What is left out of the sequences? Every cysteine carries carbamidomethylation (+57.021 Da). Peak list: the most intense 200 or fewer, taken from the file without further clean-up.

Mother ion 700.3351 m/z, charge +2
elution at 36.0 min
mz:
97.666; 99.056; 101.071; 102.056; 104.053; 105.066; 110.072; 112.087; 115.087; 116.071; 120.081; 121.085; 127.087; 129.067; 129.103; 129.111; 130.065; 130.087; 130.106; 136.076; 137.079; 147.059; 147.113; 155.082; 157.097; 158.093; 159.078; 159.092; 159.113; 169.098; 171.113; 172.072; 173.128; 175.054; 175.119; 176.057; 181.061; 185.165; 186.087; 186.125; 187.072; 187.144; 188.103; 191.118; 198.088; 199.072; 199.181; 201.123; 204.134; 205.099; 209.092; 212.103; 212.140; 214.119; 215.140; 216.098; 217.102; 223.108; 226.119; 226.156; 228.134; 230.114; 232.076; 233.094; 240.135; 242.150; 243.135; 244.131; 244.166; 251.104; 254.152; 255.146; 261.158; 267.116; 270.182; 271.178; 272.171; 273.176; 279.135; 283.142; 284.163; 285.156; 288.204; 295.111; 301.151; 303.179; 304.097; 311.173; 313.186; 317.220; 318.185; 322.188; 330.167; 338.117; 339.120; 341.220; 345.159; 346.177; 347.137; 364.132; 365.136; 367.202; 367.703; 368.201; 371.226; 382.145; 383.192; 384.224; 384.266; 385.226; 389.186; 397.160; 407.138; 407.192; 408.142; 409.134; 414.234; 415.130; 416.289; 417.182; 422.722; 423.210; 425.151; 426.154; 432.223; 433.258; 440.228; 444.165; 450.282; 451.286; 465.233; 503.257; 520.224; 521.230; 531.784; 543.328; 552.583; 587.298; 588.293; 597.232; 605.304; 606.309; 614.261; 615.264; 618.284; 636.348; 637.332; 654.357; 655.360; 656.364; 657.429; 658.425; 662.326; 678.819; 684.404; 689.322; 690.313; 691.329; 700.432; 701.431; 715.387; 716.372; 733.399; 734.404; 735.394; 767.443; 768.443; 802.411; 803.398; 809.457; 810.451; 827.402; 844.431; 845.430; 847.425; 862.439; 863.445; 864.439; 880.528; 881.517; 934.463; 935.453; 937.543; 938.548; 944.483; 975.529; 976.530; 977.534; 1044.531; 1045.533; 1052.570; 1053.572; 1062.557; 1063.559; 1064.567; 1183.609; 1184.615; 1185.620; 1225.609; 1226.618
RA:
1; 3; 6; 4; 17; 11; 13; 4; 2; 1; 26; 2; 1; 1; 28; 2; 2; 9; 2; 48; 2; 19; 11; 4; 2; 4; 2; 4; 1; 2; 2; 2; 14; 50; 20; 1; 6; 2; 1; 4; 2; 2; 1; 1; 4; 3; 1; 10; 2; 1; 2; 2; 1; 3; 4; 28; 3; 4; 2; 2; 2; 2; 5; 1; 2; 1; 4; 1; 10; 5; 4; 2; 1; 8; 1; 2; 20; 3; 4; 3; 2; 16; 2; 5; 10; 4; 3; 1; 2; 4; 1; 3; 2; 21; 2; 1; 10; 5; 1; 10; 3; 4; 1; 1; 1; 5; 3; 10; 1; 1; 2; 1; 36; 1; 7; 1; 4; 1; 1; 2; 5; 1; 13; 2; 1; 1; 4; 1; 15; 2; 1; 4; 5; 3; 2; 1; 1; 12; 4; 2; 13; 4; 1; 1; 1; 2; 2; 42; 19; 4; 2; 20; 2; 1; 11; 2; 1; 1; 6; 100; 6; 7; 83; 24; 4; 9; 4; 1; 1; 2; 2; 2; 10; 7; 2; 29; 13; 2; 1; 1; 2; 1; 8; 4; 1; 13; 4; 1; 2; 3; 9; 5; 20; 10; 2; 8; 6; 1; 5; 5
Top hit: (+43.01)-MYSIEPADRFK
Probability: 99%
Modified residues: carbamylation on the N-terminus | Calculated monoisotopic mass: 1398.6602 Da | Precursor error: -3.2 ppm | Intensity explained: 49% | Backbone bonds with an ion: 8 of 10 | Taxon: Homo sapiens | Residues the ladder does not order: A7-D8, R9-F10
Peaks accounted for:
102.06,imm. E
104.05,imm. M
112.09,imm. R-NH3
120.08,imm. F
121.09,imm. F isotope
129.10,y1-H2O
130.09,y1-NH3
136.08,imm. Y
137.08,imm. Y isotope
147.06,a1
147.11,y1
159.08,internal-AD-CO
169.10,internal-PA
173.13,internal-SI-CO
175.05,b1
176.06,b1 isotope
187.07,internal-AD
201.12,internal-SI
215.14,internal-IE-CO
223.11,internal-YS-CO
233.09,internal-YS-H2O
243.14,internal-IE
251.10,internal-YS
330.17,internal-SIE
338.12,b2
339.12,b2 isotope
367.20,y6 2+
367.70,y6 2+ isotope
368.20,y6 2+ 2nd isotope
407.14,b3-H2O
408.14,b3-H2O isotope
422.72,y7-H2O 2+
423.21,y7-NH3 2+
425.15,b3
426.15,b3 isotope
433.26,y3-NH3
440.23,internal-PADR
450.28,y3
451.29,y3 isotope
520.22,b4-H2O
521.23,b4-H2O isotope
531.78,y9 2+
587.30,internal-PADRF
618.28,b10-H2O 2+
636.35,y5
691.33,precursor-H2O 2+
715.39,y6-H2O
716.37,y6-NH3
733.40,y6
734.40,y6 isotope
844.43,y7-H2O
845.43,y7-H2O isotope
862.44,y7
863.45,y7 isotope
975.53,y8
976.53,y8 isotope
977.53,y8 2nd isotope
1045.53,y9-NH3
1062.56,y9
1063.56,y9 isotope
1064.57,y9 2nd isotope
1225.61,y10
1226.62,y10 isotope

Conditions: Material from Homo sapiens was analysed. Conditions of this sample: material: lung tissue; clinical group: lung squamous cell carcinoma tumor; method: label-free LC-MS/MS, Q Exactive, basic reversed-phase fractionation; fraction: bRPLC fraction 02. The proteins underwent trypsin digestion. Fragmentation was done with HCD.